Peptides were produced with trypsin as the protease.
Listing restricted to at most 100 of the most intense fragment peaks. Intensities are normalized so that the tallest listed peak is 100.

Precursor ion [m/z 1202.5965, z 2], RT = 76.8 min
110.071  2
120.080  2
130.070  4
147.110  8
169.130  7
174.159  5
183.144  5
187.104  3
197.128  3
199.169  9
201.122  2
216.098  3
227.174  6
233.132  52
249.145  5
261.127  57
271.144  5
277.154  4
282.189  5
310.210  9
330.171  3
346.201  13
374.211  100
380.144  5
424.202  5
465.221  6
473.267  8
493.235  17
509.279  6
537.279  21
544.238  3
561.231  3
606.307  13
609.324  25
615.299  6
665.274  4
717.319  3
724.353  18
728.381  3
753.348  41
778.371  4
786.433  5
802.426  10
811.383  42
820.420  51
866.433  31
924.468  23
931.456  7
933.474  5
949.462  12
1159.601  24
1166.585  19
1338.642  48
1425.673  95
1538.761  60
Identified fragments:
147.110 → y1+
609.324 → y5+
724.353 → y6+
811.383 → y7+
924.468 → y8+
1166.585 → y10+
1338.642 → y12+
1425.673 → y13+
1538.761 → y14+
261.127 → b2+
374.211 → b3+
537.279 → b4+
753.348 → b6+
866.433 → b7+
197.128 → b2-CH4SO+
310.210 → b3-CH4SO+
233.132 → a2+
509.279 → a4+
201.122 → internal IS
227.174 → internal II
277.154 → internal IY
380.144 → internal YTD
Candidates:
#1 M(ox)IIYTDIISGDELLSDAYDLK [confident]
Modified residues: oxidation on M1
Chemical formula: C107H170N22O38S
Precursor mass error: +0.7 ppm
Share of listed intensity explained: 72%
Bonds covered: 13 of 20